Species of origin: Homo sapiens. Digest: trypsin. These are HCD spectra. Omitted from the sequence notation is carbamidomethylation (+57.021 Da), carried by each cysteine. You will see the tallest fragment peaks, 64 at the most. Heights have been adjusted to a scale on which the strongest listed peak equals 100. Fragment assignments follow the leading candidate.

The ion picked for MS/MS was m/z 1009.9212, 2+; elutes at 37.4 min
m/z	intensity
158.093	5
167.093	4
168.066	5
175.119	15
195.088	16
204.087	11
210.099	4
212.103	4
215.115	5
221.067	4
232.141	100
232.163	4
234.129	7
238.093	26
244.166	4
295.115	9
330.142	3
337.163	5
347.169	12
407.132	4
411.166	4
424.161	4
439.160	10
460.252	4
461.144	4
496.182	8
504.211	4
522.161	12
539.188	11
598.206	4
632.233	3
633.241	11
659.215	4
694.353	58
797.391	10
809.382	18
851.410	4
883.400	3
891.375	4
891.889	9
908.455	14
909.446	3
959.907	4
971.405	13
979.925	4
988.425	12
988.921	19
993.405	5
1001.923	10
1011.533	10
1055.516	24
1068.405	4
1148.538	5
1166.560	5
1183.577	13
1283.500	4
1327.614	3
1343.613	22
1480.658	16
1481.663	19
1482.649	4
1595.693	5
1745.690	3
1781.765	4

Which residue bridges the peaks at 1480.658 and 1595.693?
The interval measures 115.035 and matches aspartate (D), residue mass 115.027.

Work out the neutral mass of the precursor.
(m/z − 1.00728) × 2 = 2017.828 Da.

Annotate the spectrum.
175.119  y1 +R
232.141  y2 +G
347.169  y3 +D
460.252  y4 +L
694.353  y6 +SF
809.382  y7 +D
908.455  y8 +V
1055.516  y9 +F
1183.577  y10 +Q
1343.613  y11 +C
1480.658  y12 +H
1595.693  y13 +D
1781.765  y15 +GE
891.375  y15²⁺
959.907  y16²⁺ +H
238.093  b2 +(carb)-GH
295.115  b3 +G
424.161  b4 +E
539.188  b5 +D
158.093  y1-NH3
215.115  y2-NH3
330.142  y3-NH3
1166.560  y10-NH3
210.099  a2
167.093  int HG-CO
195.088  int HG
439.160  int HGED
1481.663  y12 isotope

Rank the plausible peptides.
(carb)-GHGEDHCQFVDSFLDGR
Confidence: firm
Competing matches: none

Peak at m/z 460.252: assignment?
Identity of m/z 460.252: y4 - the last 4 residues (LDGR), charge 1+.

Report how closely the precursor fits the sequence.
Error -2.9 ppm vs. calculated m/z 1009.9241.

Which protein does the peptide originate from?
Target of Nesh-SH3 (ABI3BP, Q7Z7G0), residues 1000 to 1016.